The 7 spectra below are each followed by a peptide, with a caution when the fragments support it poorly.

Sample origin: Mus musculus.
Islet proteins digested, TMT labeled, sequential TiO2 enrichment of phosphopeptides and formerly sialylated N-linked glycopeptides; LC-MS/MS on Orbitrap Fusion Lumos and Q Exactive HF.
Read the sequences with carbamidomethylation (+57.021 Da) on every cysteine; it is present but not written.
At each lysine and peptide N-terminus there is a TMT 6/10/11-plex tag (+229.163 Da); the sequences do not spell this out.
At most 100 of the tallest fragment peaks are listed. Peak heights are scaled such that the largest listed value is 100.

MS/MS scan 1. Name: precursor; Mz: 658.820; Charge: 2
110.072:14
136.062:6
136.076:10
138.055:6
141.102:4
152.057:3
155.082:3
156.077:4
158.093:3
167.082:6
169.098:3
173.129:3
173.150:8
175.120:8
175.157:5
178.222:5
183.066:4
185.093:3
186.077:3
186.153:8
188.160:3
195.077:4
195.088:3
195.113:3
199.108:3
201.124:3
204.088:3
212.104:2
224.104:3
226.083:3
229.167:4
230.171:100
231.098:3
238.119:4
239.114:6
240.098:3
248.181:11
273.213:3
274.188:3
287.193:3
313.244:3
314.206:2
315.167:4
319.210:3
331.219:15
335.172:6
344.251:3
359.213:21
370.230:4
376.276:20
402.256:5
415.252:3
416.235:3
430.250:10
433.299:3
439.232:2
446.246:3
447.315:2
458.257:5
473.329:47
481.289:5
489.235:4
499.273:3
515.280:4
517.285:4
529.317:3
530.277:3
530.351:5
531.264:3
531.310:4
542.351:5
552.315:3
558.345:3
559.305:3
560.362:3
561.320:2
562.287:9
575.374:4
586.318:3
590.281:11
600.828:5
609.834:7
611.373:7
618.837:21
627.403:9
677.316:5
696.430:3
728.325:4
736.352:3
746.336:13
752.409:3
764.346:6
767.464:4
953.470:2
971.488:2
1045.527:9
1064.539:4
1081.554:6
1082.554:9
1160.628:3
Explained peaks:
376.276: y1
473.329: y2
359.213: b1
430.250: b2
590.281: b3
677.316: b4
542.351: y3-H3PO4
746.336: b5-H3PO4
331.219: a1
402.256: a2
562.287: a3
609.834: precursor-H3PO4(2+)
230.171: whole tag
Possible peptides: {"EACSS[+79.9663]PK": "fairly high, 90%", "EACS[+79.9663]SPK": "very low, 10%"}
Formula: C46[13C]8H92N11[15N]2O20PS; Matched intensity: 41%

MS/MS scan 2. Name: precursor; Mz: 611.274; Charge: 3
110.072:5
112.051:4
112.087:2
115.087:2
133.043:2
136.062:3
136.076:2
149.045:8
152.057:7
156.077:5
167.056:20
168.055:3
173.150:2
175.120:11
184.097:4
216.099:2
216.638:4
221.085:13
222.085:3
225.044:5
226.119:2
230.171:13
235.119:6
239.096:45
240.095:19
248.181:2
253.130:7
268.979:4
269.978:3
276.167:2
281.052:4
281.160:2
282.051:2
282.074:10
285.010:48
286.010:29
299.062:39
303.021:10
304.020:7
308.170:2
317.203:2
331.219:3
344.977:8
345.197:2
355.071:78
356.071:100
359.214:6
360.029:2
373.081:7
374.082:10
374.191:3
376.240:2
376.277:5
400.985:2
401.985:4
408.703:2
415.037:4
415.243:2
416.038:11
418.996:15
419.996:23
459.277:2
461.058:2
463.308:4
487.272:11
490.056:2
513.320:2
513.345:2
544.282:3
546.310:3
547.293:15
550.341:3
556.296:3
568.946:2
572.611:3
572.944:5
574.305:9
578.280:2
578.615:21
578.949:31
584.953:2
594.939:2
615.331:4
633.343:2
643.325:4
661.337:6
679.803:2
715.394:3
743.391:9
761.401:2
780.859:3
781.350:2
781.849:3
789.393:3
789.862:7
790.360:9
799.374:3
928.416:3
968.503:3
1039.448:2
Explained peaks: none
Possible peptides: unassigned

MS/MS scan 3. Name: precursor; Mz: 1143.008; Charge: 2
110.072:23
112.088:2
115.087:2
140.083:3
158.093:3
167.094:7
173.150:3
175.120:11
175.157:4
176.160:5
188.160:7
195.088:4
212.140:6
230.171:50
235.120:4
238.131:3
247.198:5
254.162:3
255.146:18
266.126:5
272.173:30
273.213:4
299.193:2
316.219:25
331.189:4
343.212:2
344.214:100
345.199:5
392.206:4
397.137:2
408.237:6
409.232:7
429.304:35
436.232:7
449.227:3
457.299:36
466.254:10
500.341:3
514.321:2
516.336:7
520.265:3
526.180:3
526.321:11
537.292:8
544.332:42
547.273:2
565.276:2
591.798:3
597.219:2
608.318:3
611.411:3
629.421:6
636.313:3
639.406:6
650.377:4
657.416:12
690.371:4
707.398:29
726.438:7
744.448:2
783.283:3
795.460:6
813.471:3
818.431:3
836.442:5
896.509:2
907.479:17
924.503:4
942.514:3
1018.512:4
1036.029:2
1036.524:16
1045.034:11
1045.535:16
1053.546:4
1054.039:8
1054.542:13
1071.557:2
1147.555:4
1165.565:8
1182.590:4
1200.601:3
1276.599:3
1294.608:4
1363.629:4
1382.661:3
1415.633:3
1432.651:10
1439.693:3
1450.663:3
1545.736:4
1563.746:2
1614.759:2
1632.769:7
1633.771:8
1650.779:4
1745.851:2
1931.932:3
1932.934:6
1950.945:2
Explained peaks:
175.120: y1
272.173: y2
409.232: y3
466.254: y4
537.292: y5
650.377: y6
707.398: y7
836.442: y8
907.479: y9
1036.524: y10
1165.565: y11
1294.608: y12
344.214: b1
457.299: b2
544.332: b3
657.416: b4
158.093: y1-NH3
254.162: y2-H2O
255.146: y2-NH3
392.206: y3-NH3
449.227: y4-NH3
520.265: y5-NH3
690.371: y7-NH3
818.431: y8-H2O
1018.512: y10-H2O
1147.555: y11-H2O
1276.599: y12-H2O
1363.629: y13-H3PO4
526.321: b3-H2O
639.406: b4-H2O
726.438: b5-H3PO4
316.219: a1
429.304: a2
516.336: a3
629.421: a4
167.094: int. GH-CO
195.088: int. GH
235.120: int. HP
266.126: int. AGH
110.072: H immonium
112.088: R-NH3 immonium
230.171: whole tag
Possible peptides: {"NISLS[+79.9663]S[+79.9663]EEEAEGLAGHPR": "fairly high, 90%", "NIS[+79.9663]LSS[+79.9663]EEEAEGLAGHPR": "very low, 5%"}
Formula: C86[13C]4H148N25[15N]O39P2; Matched intensity: 71%

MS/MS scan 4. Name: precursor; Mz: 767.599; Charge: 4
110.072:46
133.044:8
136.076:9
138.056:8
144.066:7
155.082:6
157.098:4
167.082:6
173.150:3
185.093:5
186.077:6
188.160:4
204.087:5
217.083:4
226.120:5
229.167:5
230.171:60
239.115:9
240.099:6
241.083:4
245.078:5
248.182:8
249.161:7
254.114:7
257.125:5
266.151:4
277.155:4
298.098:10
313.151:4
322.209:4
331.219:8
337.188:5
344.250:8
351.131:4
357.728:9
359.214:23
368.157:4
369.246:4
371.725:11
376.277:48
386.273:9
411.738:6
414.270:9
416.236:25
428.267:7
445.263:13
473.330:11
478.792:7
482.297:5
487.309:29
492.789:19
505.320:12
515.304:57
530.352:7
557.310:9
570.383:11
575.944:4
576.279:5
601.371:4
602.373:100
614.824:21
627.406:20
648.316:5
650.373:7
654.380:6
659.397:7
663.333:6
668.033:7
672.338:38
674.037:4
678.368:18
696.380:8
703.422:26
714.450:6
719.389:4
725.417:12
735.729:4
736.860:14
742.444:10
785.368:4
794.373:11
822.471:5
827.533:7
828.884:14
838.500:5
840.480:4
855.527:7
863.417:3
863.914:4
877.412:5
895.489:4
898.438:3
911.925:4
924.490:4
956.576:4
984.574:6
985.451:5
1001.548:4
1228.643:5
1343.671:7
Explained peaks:
376.277: y1
505.320: y2
602.373: y3
703.422: y4
840.480: y5
386.273: b1
742.444: b5
371.725: b5(2+)
855.527: b6
428.267: b6(2+)
984.574: b7
492.789: b7(2+)
557.310: b8(2+)
1228.643: b9
614.824: b9(2+)
1343.671: b10
672.338: b10(2+)
736.860: b11(2+)
794.373: b12(2+)
487.309: y2-H2O
822.471: y5-H2O
411.738: y5-H2O(2+)
648.316: y9-H2O(2+)
654.380: b4-NH3
725.417: b5-NH3
838.500: b6-NH3
663.333: b10-H2O(2+)
785.368: b12-H2O(2+)
828.884: b13-H3PO4(2+)
877.412: b14-H3PO4(2+)
985.451: b16-H3PO4(2+)
714.450: a5
827.533: a6
956.576: a7
157.098: int. PS-CO
167.082: int. PS-H2O
185.093: int. PS
217.083: int. SE
239.115: int. HT
245.078: int. ED
298.098: int. CH
110.072: H immonium
133.044: C(cam) immonium
230.171: whole tag
Possible peptides: {"RPSTAIEEDDEDS[+79.9663]PSECHTPEK": "fairly high, 90%", "RPSTAIEEDDEDSPS[+79.9663]ECHTPEK": "very low, 10%"}
Formula: C117[13C]8H198N31[15N]2O52PS; Matched intensity: 59%

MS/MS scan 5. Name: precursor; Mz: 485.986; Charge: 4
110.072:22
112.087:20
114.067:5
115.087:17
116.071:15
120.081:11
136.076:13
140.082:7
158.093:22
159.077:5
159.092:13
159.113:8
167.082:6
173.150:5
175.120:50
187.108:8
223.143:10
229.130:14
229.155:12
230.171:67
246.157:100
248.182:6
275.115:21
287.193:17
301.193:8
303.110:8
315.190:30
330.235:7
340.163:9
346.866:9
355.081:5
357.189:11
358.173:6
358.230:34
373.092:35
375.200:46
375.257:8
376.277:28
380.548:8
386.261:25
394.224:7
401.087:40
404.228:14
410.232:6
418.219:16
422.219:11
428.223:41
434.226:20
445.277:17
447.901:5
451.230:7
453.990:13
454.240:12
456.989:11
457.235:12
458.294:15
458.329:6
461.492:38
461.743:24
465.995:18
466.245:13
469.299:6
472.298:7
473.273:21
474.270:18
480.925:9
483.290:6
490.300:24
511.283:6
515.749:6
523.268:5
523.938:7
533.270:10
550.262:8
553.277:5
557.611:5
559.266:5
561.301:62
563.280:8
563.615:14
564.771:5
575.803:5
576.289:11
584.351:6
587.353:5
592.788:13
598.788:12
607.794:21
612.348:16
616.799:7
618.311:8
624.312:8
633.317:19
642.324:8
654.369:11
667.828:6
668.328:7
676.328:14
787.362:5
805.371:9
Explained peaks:
175.120: y1
246.157: y2
375.200: y3
474.270: y4
561.301: y5
676.328: y6
805.371: y7
287.193: b1
473.273: b2
315.190: b3(2+)
158.093: y1-NH3
229.130: y2-NH3
357.189: y3-H2O
358.173: y3-NH3
787.362: y7-H2O
515.749: y9-H3PO4(2+)
559.266: y10-H3PO4(2+)
607.794: y11-H3PO4(2+)
612.348: b3-NH3
445.277: a2
461.492: precursor-H3PO4(4+)
112.087: R-NH3 immonium
159.092: W immonium
230.171: whole tag
461.743: precursor-H3PO4(4+) iso1
Possible peptides: {"GWRPSS[+79.9663]REDSVEAR": "medium, 65%", "GWRPS[+79.9663]SREDSVEAR": "very low, 35%"}

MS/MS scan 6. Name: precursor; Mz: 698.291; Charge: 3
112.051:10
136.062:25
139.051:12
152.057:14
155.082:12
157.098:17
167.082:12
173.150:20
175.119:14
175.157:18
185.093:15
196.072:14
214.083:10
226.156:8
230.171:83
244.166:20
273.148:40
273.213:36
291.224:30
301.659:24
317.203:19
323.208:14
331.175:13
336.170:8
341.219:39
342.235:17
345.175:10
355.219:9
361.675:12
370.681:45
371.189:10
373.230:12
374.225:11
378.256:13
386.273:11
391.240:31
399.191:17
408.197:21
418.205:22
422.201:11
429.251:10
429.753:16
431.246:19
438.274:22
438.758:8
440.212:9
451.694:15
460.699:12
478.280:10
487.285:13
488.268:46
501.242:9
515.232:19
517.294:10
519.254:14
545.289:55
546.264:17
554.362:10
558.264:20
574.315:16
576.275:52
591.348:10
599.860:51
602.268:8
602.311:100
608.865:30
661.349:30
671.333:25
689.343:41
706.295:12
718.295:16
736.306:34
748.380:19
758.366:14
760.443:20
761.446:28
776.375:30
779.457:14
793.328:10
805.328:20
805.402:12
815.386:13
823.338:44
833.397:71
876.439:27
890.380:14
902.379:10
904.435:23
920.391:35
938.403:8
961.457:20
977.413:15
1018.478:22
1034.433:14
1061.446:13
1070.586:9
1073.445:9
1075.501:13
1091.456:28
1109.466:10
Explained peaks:
175.119: y1
317.203: b1
374.225: b2
431.246: b3
488.268: b4
545.289: b5
602.311: b6
689.343: b7
776.375: b8
833.397: b9
904.435: b10
961.457: b11
1018.478: b12
1075.501: b13
331.175: y3-H3PO4
418.205: y4-H3PO4
519.254: y5-H3PO4
576.275: y6-H3PO4
736.306: y7-H3PO4
823.338: y8-H3PO4
920.391: y9-H3PO4
460.699: y9-H3PO4(2+)
977.413: y10-H3PO4
1034.433: y11-H3PO4
1091.456: y12-H3PO4
671.333: b7-H2O
758.366: b8-H2O
815.386: b9-H2O
517.294: a5
574.315: a6
661.349: a7
748.380: a8
805.402: a9
876.439: a10
230.171: whole tag
Possible peptides: {"SGGGGGSSGAGGGPSCGTSSS[+79.9663]R": "medium, 65%", "SGGGGGSSGAGGGPSCGTSS[+79.9663]SR": "very low, 25%", "SGGGGGSSGAGGGPSCGTS[+79.9663]SSR": "very low, 10%"}

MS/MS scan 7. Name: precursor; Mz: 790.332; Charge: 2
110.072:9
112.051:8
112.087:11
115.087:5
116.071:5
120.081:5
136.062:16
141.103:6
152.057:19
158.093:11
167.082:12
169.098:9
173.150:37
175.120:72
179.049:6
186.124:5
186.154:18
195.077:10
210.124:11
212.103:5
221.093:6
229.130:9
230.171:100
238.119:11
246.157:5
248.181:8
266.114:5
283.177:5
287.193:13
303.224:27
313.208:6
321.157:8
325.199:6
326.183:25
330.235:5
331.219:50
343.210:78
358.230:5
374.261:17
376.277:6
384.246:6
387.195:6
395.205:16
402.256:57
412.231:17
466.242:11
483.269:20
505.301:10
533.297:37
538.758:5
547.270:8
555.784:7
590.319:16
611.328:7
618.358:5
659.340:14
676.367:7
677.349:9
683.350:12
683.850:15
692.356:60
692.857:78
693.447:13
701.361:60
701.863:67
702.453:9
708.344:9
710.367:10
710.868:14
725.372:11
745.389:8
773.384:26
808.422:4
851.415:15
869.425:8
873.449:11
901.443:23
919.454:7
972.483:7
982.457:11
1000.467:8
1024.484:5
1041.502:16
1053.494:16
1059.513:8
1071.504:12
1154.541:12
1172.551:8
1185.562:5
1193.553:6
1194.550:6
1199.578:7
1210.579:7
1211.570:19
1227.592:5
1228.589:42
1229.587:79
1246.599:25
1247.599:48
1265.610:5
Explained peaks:
175.120: y1
246.157: y2
343.210: y3
331.219: b1
402.256: b2
533.297: b3
590.319: b4
158.093: y1-NH3
229.130: y2-NH3
325.199: y3-H2O
326.183: y3-NH3
412.231: y4-H3PO4
483.269: y5-H3PO4
611.328: y6-H3PO4
725.372: y7-H3PO4
384.246: b2-H2O
659.340: b5-H3PO4
773.384: b6-H3PO4
901.443: b7-H3PO4
972.483: b8-H3PO4
303.224: a1
374.261: a2
505.301: a3
112.087: R-NH3 immonium
230.171: whole tag
Possible peptides: {"TAMGS[+79.9663]NQAS[+79.9663]PAR": "high, 99%"}
Formula: C54[13C]4H101N18[15N]O26P2S; Matched intensity: 38%